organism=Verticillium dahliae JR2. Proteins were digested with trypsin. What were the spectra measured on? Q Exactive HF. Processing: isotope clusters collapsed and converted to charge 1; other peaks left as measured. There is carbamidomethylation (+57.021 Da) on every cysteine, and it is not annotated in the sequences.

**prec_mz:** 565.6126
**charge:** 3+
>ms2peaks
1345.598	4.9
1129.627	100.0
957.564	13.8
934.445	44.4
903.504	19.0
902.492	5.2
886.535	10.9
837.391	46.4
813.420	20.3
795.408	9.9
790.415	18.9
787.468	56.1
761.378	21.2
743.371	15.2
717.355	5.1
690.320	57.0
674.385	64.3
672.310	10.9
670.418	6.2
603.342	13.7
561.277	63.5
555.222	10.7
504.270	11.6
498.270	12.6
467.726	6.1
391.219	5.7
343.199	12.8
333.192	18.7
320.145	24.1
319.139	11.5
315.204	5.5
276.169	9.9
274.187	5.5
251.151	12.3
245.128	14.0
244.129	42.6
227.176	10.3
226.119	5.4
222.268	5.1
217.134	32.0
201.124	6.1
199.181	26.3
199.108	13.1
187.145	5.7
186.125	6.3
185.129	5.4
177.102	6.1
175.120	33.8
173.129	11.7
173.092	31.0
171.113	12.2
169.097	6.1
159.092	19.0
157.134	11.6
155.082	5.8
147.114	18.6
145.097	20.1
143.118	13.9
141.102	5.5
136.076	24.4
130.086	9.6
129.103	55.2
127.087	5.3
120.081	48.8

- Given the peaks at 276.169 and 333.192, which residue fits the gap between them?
  The interval measures 57.023 and matches glycine (G), residue mass 57.021.

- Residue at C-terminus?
  K = lysine.

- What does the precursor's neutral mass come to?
  M = (m/z − 1.00728) × 3 = 1693.816 Da.

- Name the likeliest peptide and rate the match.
  FKGPTETPFEGGNWK (secure, 99%)

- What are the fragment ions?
  120.081 (F immonium), 129.103 (y_1-H2O), 130.086 (y_1-NH3), 147.114 (y_1), 159.092 (W immonium), 276.169 (b_2), 333.192 (b_3), 467.726 (y_8²⁺), 561.277 (y_5), 672.310 (y_6-H2O), 690.320 (y_6), 743.371 (b_7-H2O), 761.378 (b_7), 837.391 (y_7), 934.445 (y_8), 1345.598 (b_13-NH3)